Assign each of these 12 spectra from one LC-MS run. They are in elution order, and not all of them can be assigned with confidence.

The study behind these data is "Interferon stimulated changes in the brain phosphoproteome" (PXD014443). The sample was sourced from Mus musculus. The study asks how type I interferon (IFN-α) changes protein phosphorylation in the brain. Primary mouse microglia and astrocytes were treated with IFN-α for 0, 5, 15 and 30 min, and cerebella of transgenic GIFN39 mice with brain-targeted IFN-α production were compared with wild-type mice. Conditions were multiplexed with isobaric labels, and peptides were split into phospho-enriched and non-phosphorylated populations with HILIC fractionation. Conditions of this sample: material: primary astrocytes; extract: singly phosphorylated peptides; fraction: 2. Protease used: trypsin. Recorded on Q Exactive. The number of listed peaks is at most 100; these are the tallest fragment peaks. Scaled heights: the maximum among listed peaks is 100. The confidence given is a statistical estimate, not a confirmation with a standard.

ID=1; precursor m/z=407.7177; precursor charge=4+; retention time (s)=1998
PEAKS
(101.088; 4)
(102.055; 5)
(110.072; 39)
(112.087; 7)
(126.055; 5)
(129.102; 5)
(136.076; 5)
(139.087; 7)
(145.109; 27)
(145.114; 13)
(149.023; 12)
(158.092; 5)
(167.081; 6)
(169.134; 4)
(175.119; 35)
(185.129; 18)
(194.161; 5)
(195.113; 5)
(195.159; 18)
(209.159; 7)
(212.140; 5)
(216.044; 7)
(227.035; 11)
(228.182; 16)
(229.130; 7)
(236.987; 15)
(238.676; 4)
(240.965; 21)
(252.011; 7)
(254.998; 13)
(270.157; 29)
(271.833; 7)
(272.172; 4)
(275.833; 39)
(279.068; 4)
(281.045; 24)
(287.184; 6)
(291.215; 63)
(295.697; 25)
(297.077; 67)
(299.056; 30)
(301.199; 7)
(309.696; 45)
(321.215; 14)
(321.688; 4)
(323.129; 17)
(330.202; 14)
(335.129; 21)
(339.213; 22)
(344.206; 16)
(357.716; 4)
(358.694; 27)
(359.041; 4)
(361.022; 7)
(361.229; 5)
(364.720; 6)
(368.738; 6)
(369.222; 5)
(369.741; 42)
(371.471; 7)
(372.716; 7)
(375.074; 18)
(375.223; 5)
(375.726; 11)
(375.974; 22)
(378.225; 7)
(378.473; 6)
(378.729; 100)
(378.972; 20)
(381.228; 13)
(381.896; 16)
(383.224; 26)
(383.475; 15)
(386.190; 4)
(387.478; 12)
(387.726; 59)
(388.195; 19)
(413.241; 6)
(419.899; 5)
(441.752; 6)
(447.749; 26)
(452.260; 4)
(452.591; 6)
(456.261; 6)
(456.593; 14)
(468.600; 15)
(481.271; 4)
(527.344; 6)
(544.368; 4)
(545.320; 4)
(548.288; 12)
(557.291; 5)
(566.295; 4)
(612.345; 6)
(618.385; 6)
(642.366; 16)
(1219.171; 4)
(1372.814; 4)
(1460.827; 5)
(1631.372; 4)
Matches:
* (+144.10)-K(+144.10)SNSS(+79.97)PPRDK(+144.10), 60%
* (+144.10)-K(+144.10)SNS(+79.97)SPPRDK(+144.10), 35%
The site of the modification is ambiguous.
Fragment ions, assuming the first:
112.087  imm. R-17
145.109  tag ion
195.113  y2-17^2
209.159  b1^2
291.215  y1
309.696  b3^2
321.688  y4-17^2
330.202  y4^2
344.206  b4-18^2
378.729  y5^2
383.224  p-98^4
383.475  p-98^4 M+1
387.726  b5-98^2
413.241  y6-98^2
545.320  y3-17
557.291  y9-98^2
618.385  b3
642.366  y4-17

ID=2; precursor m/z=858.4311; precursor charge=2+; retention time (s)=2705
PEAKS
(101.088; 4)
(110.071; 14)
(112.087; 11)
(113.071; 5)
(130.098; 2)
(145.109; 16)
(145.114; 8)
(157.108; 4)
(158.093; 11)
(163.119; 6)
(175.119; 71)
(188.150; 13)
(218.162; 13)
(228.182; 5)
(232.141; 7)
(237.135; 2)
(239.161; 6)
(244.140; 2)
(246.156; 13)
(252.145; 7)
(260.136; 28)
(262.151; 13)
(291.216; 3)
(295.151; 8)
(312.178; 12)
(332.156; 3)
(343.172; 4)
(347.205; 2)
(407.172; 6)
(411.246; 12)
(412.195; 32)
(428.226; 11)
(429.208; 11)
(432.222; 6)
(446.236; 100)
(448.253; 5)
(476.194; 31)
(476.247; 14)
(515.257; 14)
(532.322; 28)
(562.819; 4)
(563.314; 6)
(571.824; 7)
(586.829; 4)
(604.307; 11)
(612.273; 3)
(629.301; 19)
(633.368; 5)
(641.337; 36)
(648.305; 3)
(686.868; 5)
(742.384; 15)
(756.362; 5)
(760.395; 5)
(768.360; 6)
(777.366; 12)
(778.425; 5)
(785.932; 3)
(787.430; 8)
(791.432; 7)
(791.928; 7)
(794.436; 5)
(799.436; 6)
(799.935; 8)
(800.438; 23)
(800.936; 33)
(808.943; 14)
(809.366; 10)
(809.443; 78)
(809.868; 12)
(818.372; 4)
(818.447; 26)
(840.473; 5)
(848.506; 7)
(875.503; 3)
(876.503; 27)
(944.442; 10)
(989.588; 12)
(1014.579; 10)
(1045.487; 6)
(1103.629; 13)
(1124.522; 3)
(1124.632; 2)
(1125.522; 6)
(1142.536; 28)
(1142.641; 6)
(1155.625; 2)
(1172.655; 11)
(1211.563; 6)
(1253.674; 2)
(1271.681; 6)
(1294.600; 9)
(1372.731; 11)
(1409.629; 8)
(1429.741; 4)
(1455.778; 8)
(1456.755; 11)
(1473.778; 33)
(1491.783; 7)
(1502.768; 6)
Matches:
* (+144.10)-TTEQK(+144.10)LNS(+79.97)PSSR, 99%
Formula: C62[13C]6H119N20[15N]2O27P
Matched intensity: 46%
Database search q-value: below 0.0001
Order not fixed by the main ion series: P9-S10
Fragment ions:
112.087  imm. R-17
145.109  tag ion
157.108  y1-18
158.093  y1-17
175.119  y1
218.162  a1
244.140  y2-18
246.156  b1
262.151  y2
332.156  y3-17
347.205  b2
428.226  y4-18
429.208  y4-17
446.236  y4
448.253  a3
476.247  b3
515.257  y5-98
571.824  y9-98^2
586.829  b8-98^2
604.307  b4
629.301  y6-98
686.868  y11-98^2
742.384  y7-98
809.443  p-98^2
848.506  a5
876.503  b5
989.588  b6
1014.579  y8-98
1103.629  b7
1142.641  y9-98
1172.655  b8-98
1271.681  y10-98
1372.731  y11-98

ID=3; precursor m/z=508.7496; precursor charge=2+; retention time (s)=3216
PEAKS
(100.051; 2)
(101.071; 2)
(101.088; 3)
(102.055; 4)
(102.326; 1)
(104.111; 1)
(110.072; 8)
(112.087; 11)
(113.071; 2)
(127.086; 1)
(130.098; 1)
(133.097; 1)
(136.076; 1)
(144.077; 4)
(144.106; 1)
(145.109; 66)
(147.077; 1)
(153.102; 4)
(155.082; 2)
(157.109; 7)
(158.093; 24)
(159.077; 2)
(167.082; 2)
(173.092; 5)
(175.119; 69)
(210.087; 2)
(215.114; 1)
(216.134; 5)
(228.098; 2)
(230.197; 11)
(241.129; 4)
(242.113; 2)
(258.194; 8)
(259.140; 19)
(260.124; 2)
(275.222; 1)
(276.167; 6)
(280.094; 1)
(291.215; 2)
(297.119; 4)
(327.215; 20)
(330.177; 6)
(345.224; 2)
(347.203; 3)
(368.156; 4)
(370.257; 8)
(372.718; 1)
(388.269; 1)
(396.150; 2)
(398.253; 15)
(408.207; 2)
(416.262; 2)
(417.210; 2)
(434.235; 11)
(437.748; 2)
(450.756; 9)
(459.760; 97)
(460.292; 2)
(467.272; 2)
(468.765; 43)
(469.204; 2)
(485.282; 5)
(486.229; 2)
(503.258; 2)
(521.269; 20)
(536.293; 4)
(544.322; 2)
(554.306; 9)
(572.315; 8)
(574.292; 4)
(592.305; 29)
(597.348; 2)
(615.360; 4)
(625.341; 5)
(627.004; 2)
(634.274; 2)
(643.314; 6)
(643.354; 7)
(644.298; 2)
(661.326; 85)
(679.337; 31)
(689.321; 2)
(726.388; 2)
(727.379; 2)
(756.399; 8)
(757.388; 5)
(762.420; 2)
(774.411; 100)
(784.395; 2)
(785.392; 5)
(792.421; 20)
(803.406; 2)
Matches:
* (+144.10)-IS(+79.97)ASSATR, 99%
Formula: C35[13C]3H70N12[15N]O17P
Matched intensity: 60%
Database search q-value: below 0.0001
Order not fixed by the main ion series: none
Fragment ions:
112.087  imm. R-17
145.109  tag ion
155.082  internal AT-18
157.109  y1-18
158.093  y1-17
159.077  internal AS
173.092  internal AT
175.119  y1
230.197  a1
242.113  internal SAT-18
258.194  b1
259.140  y2-17
260.124  internal SAT
276.167  y2
327.215  b2-98
330.177  y3-17
347.203  y3
398.253  b3-98
417.210  y4-17
434.235  y4
459.760  p-98^2
485.282  b4-98
503.258  y5-18
521.269  y5
572.315  b5-98
574.292  y6-18
592.305  y6
643.354  b6-98
661.326  y7-98

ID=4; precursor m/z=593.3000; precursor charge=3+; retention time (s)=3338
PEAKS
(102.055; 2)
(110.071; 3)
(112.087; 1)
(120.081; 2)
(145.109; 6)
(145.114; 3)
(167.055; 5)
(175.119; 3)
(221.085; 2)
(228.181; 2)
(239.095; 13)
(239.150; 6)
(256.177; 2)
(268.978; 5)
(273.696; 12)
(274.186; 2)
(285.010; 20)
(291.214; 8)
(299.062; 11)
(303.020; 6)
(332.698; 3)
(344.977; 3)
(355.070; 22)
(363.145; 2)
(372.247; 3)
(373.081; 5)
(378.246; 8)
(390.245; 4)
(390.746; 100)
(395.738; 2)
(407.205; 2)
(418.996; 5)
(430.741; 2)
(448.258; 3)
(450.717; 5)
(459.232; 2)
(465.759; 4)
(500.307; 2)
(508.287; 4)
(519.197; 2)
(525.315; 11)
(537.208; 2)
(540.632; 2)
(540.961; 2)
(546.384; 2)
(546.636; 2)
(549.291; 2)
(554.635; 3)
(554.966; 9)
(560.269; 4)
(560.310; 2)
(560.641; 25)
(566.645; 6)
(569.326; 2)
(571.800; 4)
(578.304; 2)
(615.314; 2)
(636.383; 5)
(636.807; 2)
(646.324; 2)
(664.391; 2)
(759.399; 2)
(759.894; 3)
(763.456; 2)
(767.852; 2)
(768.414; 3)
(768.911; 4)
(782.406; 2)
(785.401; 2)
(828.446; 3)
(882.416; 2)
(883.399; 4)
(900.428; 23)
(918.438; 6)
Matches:
* (+144.10)-ARQS(+79.97)SEDVRFSK(+144.10), 60%
* (+144.10)-ARQSS(+79.97)EDVRFSK(+144.10), 40%
The site of the modification is ambiguous.
Fragment ions, assuming the first:
102.055  imm. E
112.087  imm. R-17
120.081  imm. F
145.109  tag ion
228.181  internal VR-28
256.177  internal VR
274.186  y1-17
291.214  y1
332.698  y4-17^2
372.247  b2
378.246  y2
390.746  y5^2
448.258  y6^2
450.717  b7-98^2
500.307  b3
508.287  y3-17
525.315  y3
560.641  p-98^3
569.326  b4-98
578.304  b9-98^2
664.391  y4-17
763.456  y5-17
785.401  b6-98
900.428  b7-98

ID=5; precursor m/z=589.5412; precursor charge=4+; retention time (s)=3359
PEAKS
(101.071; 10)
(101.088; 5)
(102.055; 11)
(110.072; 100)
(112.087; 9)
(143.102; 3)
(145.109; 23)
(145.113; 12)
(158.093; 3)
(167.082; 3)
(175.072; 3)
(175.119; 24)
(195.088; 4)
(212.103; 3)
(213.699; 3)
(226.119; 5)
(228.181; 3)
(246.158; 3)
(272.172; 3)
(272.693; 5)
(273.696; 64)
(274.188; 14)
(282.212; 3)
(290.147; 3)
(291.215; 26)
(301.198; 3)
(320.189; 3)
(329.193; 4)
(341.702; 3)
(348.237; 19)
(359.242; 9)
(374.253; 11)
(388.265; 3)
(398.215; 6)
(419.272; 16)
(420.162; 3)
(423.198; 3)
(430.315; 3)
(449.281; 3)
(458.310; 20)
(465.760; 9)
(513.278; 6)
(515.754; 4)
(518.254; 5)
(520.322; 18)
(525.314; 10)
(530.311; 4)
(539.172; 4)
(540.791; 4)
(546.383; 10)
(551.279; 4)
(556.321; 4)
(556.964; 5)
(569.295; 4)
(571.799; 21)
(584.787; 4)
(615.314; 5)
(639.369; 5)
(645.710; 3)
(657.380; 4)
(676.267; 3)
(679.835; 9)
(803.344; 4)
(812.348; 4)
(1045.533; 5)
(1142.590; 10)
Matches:
* (+144.10)-TLVHSSS(+79.97)DGHIDPQHTAGK(+144.10), 40%
* (+144.10)-TLVHSS(+79.97)SDGHIDPQHTAGK(+144.10), 35%
* (+144.10)-TLVHS(+79.97)SSDGHIDPQHTAGK(+144.10), 20%
The site of the modification is ambiguous.
Fragment ions, assuming the first:
101.071  imm. Q
110.072  imm. H
145.109  tag ion
175.072  internal SS
195.088  internal GH
226.119  internal PQ
246.158  b1
274.188  y1-17
291.215  y1
320.189  y5-18^2
329.193  y5^2
341.702  b5^2
348.237  y2
359.242  b2
419.272  y3
423.198  internal DGHI
430.315  a3
458.310  b3
520.322  y4
639.369  y5-18
657.380  y5

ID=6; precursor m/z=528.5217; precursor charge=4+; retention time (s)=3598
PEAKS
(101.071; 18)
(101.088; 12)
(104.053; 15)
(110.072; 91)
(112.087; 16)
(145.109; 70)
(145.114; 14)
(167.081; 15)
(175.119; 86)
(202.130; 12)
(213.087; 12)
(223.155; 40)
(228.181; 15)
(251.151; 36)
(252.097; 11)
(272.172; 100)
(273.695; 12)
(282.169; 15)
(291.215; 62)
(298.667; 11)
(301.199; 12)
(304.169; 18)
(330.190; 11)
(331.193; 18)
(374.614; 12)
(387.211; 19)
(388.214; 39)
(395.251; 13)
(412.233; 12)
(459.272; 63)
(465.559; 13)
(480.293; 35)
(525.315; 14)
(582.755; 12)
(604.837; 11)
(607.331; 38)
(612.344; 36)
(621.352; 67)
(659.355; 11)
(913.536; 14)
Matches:
* (+144.10)-HLPDAQGK(+144.10)EHSLAS(+79.97)PR, 99%
Formula: C82[13C]6H144N27[15N]2O29P
Matched intensity: 47%
Order not fixed by the main ion series: P3-D4, A5-S14
Fragment ions:
101.071  imm. Q
110.072  imm. H
112.087  imm. R-17
145.109  tag ion
175.119  y1
272.172  y2
282.169  b1
304.169  b4^2
395.251  b2
412.233  y4-98
525.315  y5-98
607.331  b4
612.344  y6-98

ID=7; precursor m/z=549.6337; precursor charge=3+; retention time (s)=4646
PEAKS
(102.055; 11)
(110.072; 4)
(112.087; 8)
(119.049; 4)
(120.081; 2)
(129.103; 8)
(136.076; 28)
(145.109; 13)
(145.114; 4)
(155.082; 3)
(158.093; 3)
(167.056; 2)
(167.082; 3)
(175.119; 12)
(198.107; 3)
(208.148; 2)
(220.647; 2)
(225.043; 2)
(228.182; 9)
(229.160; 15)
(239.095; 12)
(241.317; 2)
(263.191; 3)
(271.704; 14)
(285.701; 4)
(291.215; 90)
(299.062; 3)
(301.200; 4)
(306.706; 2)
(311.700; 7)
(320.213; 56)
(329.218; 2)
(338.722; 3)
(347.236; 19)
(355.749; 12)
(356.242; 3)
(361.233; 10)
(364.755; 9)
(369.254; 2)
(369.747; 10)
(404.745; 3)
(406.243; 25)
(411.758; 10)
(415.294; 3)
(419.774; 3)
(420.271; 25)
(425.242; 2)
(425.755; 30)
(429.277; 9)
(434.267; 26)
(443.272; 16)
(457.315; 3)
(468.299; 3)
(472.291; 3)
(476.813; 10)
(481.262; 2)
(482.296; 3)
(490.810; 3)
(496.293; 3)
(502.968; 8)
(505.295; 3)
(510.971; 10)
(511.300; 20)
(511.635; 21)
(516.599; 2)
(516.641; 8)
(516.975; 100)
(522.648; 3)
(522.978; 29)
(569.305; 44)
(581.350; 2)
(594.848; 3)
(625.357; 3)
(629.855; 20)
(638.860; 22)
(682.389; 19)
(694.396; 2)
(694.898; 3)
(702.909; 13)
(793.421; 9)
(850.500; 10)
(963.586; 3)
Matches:
* (+144.10)-RRLS(+79.97)VEIYDK(+144.10), 99%
Formula: C64[13C]6H120N19[15N]2O22P
Matched intensity: 52%
Order not fixed by the main ion series: R1-R2, S4-E6
Fragment ions:
102.055  imm. E
112.087  imm. R-17
136.076  imm. Y
145.109  tag ion
220.647  b2-17^2
229.160  b2^2
285.701  b3^2
291.215  y1
320.213  b4-98^2
369.747  b5-98^2
406.243  y2
434.267  b6-98^2
457.315  b2
490.810  b7-98^2
516.975  p-98^3
569.305  y3
629.855  b9-98^2
682.389  y4
793.421  y5-18

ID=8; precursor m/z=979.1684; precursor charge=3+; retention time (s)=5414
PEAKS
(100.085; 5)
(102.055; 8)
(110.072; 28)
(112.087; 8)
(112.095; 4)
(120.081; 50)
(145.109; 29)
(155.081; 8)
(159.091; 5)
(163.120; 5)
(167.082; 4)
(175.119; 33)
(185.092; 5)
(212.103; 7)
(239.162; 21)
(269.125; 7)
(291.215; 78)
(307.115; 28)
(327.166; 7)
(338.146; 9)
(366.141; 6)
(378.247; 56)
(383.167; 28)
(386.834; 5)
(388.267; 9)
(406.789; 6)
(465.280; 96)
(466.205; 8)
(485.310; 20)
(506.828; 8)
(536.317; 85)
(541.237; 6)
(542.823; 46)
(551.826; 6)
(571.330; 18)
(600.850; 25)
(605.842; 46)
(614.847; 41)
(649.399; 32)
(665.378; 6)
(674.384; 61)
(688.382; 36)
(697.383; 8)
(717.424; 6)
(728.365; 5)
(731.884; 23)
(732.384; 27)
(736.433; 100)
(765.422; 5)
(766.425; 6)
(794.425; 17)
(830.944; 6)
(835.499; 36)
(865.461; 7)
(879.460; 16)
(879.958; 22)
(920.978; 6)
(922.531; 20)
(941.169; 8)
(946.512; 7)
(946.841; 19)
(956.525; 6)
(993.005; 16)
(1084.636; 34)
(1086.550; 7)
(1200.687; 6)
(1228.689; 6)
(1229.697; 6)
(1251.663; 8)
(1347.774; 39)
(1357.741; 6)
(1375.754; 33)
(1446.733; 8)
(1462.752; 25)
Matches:
* (+144.10)-K(+144.10)VS(+79.97)RVEDGSFPGGGNTGSVSLASSK(+144.10), 95%
Formula: C113[13C]9H204N34[15N]3O44P
Matched intensity: 68%
Order not fixed by the main ion series: K1-F10, P11-G13, G14-G17
Fragment ions:
102.055  imm. E
112.087  imm. R-17
120.081  imm. F
145.109  tag ion
155.081  internal PG
212.103  internal PGG
269.125  internal PGGG
291.215  y1
378.247  y2
383.167  internal PGGGN
465.280  y3
485.310  b6-98^2
536.317  y4
542.823  b7-98^2
571.330  b8-98^2
614.847  b9-98^2
649.399  y5
688.382  b10-98^2
728.365  b10-18^2
731.884  y15^2
732.384  y15^2 M+1
736.433  y6
765.422  b12-98^2
835.499  y7
879.460  b15-98^2
879.958  b15-98^2 M+1
922.531  y8
946.512  p-98^3
946.841  p-98^3 M+1
1084.636  b7-98
1228.689  b9-98
1229.697  b9-98 M+1
1251.663  y12
1375.754  b10-98
1462.752  y15

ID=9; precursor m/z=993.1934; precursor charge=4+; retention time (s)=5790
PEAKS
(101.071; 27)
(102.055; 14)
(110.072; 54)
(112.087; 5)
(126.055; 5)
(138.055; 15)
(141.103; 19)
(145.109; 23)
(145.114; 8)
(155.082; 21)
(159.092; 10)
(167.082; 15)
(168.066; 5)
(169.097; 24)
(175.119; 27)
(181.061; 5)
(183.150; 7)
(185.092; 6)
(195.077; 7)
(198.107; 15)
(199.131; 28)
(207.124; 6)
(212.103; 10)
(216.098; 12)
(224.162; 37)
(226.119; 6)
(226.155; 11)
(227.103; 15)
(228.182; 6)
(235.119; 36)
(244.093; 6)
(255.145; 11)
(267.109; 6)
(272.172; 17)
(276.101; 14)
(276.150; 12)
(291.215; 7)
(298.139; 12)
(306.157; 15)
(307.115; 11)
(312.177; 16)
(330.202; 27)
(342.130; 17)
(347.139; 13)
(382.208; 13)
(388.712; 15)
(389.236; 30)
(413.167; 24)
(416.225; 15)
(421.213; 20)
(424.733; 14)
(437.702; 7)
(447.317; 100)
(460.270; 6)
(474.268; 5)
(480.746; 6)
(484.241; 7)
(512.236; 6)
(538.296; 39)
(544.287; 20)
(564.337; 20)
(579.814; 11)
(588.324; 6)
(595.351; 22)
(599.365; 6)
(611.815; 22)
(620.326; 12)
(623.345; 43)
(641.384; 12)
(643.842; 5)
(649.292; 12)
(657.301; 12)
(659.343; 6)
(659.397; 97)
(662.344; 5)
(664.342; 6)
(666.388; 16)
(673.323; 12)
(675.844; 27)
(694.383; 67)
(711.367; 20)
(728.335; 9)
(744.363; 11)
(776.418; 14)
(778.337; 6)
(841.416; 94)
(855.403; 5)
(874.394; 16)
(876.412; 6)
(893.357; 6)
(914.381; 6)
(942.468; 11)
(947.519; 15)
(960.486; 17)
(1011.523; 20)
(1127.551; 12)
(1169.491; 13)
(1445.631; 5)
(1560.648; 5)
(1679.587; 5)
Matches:
* (+144.10)-MLPHAPGVQM(+15.99)QAIPEDAVHEDS(+79.97)GDEDGEDPDK(+144.10)R, 99%
Formula: C156[13C]6H254N45[15N]2O63PS2
Matched intensity: 63%
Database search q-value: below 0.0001
Order not fixed by the main ion series: P3-H4, P6-G7, I13-D26, G27-D29, P30-D31
Fragment ions:
101.071  imm. Q
102.055  imm. E
110.072  imm. H
112.087  imm. R-17
141.103  internal AP-28
145.109  tag ion
155.082  internal PG
169.097  internal AP
175.119  y1
207.124  internal PH-28
224.162  y2^2
226.119  internal APG
227.103  internal PE
235.119  internal PH
267.109  internal HE
276.101  internal QM(+15.99)
276.150  b1
306.157  internal PHA
312.177  b4^2
330.202  y4^2
342.130  internal PED
347.139  internal M(+15.99)QA
382.208  internal PGVQ
389.236  b2
413.167  internal PEDA
424.733  b7^2
447.317  y2
474.268  b8^2
480.746  y7^2
512.236  internal PEDAV
538.296  b9^2
595.351  a4
611.815  b10^2
623.345  b4
641.384  y4-18
649.292  internal PEDAVH
657.301  internal PGVQM(+15.99)Q
659.397  y4
666.388  a5
675.844  b11^2
694.383  b5
711.367  b12^2
947.519  b8
960.486  y7
1169.491  y20-98^2
1445.631  y12-98
1560.648  y13-98

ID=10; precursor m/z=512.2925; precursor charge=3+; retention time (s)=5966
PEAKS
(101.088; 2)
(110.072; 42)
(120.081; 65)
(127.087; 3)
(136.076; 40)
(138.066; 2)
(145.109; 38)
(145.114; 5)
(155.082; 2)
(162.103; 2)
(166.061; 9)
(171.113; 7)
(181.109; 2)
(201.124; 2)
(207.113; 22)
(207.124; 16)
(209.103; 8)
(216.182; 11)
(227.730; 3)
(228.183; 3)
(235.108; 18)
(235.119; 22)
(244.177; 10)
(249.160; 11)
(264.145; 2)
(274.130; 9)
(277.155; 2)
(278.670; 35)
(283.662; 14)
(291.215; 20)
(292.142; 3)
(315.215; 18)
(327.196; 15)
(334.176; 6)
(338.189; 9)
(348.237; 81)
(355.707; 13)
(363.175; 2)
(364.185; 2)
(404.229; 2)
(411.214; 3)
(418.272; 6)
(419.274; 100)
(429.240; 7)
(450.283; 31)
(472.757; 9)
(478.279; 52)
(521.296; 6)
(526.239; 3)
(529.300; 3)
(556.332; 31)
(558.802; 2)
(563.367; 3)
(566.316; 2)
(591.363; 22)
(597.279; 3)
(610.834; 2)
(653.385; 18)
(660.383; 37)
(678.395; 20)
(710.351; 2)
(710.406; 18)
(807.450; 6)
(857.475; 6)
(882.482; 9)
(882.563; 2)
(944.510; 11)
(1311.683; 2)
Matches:
* (+144.10)-VAYISFGPHAGK(+144.10), 99%
Formula: C67[13C]6H111N17[15N]2O17
Matched intensity: 90%
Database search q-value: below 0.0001
Order not fixed by the main ion series: none
Fragment ions:
110.072  imm. H
120.081  imm. F
127.087  internal GP-28
136.076  imm. Y
145.109  tag ion
155.082  internal GP
181.109  internal HA-28
201.124  internal IS
207.113  internal AY-28
207.124  internal PH-28
209.103  internal HA
216.182  a1
235.108  internal AY
235.119  internal PH
244.177  b1
249.160  internal YI-28
277.155  internal YI
278.670  y4^2
291.215  y1
292.142  internal GPH
315.215  b2
327.196  y5^2
348.237  y2
355.707  y6^2
363.175  internal GPHA
364.185  internal YIS
419.274  y3
429.240  y7^2
450.283  a3
472.757  y8^2
478.279  b3
529.300  y9^2
556.332  y4
558.802  b9^2
563.367  a4
591.363  b4
610.834  y10^2
653.385  y5
660.383  b5-18
678.395  b5
710.406  y6
807.450  b6-18
857.475  y7
882.482  b7
944.510  y8

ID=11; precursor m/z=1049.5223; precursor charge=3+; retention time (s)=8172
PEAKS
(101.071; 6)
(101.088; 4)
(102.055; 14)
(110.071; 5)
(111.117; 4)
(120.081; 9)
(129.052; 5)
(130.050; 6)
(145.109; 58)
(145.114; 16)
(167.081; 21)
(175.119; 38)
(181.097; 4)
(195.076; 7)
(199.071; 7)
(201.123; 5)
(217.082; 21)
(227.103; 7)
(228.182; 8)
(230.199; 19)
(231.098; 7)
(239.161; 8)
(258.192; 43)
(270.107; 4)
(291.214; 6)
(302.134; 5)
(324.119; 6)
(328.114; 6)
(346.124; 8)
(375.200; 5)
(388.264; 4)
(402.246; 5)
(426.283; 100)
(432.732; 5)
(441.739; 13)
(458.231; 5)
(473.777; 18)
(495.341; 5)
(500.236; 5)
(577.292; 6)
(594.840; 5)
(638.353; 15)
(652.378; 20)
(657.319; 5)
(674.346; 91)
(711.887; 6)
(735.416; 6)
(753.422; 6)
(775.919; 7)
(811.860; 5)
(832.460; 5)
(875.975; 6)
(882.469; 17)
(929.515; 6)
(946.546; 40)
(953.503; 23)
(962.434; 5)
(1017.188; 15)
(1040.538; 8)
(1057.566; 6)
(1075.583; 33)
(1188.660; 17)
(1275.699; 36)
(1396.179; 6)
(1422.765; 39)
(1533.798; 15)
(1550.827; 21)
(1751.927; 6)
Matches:
* (+144.10)-LVS(+79.97)PETEASEESLQFSLEK(+144.10)PTTAER, 99%
Formula: C127[13C]6H217N32[15N]2O51P
Matched intensity: 83%
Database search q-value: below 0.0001
Order not fixed by the main ion series: V2-E11, A23-E24
Fragment ions:
101.071  imm. Q
102.055  imm. E
120.081  imm. F
145.109  tag ion
175.119  y1
199.071  internal SE-18
201.123  internal SL
217.082  internal SE
227.103  internal PE
230.199  a1
231.098  internal ET
258.192  b1
302.134  internal TEA
328.114  internal SEE-18
346.124  internal SEE
375.200  y3
402.246  internal EK(+144.10)
426.283  b3-98
458.231  y4-18
473.777  y7^2
500.236  internal PTTAE
577.292  y5
594.840  y9^2
638.353  y10^2
652.378  b5-98
657.319  y6-17
674.346  y6
711.887  y11^2
753.422  b6-98
775.919  y12^2
832.460  y13^2
875.975  y14^2
882.469  b7-98
929.515  y7-17
946.546  y7
953.503  b8-98
962.434  b7-18
1040.538  b9-98
1057.566  y8-18
1075.583  y8
1188.660  y9
1275.699  y10
1396.179  y24-98^2
1422.765  y11
1533.798  y12-17
1550.827  y12

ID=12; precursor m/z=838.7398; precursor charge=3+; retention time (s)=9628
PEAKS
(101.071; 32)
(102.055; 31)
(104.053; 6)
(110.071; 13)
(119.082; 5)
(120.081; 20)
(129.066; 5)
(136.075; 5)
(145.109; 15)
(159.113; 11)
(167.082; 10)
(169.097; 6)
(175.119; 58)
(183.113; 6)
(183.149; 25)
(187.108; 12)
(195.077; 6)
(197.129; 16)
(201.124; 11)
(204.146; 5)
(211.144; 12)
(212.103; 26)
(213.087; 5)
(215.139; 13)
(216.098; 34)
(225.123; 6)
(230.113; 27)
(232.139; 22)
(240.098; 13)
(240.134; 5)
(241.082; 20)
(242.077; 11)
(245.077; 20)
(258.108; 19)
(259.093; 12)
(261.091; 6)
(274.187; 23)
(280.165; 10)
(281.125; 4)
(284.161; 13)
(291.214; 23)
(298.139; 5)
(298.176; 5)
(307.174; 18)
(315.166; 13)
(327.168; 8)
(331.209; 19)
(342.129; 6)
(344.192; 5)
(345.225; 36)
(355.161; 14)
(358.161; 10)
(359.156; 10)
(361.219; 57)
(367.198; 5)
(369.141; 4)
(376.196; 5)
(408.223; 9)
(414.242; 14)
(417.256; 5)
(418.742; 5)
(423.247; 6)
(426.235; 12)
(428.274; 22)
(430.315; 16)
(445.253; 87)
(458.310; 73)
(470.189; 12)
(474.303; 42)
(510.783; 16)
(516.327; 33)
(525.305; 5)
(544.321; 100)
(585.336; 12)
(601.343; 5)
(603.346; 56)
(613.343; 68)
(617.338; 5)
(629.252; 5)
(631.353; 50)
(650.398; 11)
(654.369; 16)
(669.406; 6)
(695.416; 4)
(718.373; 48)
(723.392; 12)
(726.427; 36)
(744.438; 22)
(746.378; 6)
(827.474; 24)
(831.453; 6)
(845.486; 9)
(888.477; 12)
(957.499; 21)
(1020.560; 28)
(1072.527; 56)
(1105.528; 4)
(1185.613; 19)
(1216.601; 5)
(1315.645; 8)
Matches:
* (+144.10)-SVNVSLTQEELDS(+79.97)GLDELSVR, 99%
Formula: C99[13C]3H173N27[15N]O43P
Matched intensity: 65%
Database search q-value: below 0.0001
Order not fixed by the main ion series: Q8-S13
Fragment ions:
101.071  imm. Q
102.055  imm. E
145.109  tag ion
159.113  internal VS-28
169.097  internal VS-18
175.119  y1
183.113  internal SL-18
187.108  internal VS
197.129  internal LT-18
201.124  internal SL
204.146  a1
212.103  internal TQ-18
215.139  internal LT
230.113  internal TQ
232.139  b1
240.098  internal QE-18
241.082  internal EE-18
245.077  internal DE
258.108  internal QE
259.093  internal EE
274.187  y2
331.209  b2
344.192  y3-17
358.161  internal ELD
359.156  internal TQE
361.219  y3
417.256  a3
445.253  b3
474.303  y4
516.327  a4
544.321  b4
585.336  y5-18
603.346  y5
613.343  b5-18
631.353  b5
718.373  y6
726.427  b6-18
744.438  b6
827.474  b7-18
831.453  y7
845.486  b7
888.477  y8
957.499  y9-98
1072.527  y10-98
1185.613  y11-98